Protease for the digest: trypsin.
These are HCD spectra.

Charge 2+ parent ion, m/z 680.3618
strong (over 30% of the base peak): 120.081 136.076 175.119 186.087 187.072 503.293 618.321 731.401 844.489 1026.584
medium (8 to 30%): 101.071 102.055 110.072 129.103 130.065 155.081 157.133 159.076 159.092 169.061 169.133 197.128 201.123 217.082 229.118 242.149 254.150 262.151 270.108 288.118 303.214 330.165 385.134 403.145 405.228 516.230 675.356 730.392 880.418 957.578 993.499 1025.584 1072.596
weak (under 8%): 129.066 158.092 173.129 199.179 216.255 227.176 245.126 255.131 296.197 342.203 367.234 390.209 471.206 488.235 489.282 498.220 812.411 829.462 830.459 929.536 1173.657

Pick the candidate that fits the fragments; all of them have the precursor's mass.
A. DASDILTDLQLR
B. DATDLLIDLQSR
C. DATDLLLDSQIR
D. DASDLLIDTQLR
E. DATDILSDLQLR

Best fit: B

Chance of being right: 99%
Peak identities: {"y6": 731.401, "y7": 844.489, "y4": 503.293, "y5": 618.321, "b2": 187.072, "y1": 175.119, "a2": 159.076, "b4": 403.145, "y8": 957.578, "b2-H2O": 169.061, "y9": 1072.596, "immonium Q": 101.071, "b5": 516.230, "b4-H2O": 385.134, "int TD": 217.082, "int DL": 229.118, "int LQ": 242.149, "b3": 288.118, "b3-H2O": 270.108, "int TDL": 330.165, "int DL-CO": 201.123, "y2": 262.151, "y10": 1173.657, "b5-H2O": 498.220, "a5": 488.235, "y3": 390.209, "y1-NH3": 158.092, "int DLL": 342.203, "y2-NH3": 245.126, "int LL-CO": 199.179, "int LL": 227.176}